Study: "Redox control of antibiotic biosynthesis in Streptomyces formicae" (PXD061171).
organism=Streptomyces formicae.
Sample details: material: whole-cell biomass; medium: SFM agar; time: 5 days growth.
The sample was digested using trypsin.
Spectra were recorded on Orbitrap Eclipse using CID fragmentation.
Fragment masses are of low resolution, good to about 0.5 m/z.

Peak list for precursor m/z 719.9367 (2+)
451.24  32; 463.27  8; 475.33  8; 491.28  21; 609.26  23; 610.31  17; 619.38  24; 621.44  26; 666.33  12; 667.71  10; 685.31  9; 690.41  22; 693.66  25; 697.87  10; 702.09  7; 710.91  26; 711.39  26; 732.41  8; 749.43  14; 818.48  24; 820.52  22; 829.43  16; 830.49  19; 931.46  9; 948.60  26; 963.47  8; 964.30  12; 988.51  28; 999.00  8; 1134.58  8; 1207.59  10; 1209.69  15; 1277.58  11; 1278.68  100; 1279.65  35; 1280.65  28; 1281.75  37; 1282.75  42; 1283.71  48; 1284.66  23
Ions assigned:
  451.24 y1
  463.27 a1
  491.28 b1
  619.38 b2
  621.44 y3
  690.41 b3
  710.91 precursor-H2O 2+
  732.41 y4-NH3
  749.43 y4
  818.48 b4
  820.52 y5
  948.60 y6
  988.51 b6
Interpretation: [TMTpro]-WQAQGLK[TMTpro]
Conf.: high
Precursor error: -0.1 ppm
Matched intensity: 33%
Bond coverage: 5 of 6
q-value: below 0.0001
From protein: Phosphodiesterase (KY5_5653, A0A291QG54)
Precursor neutral mass: 1437.859 Da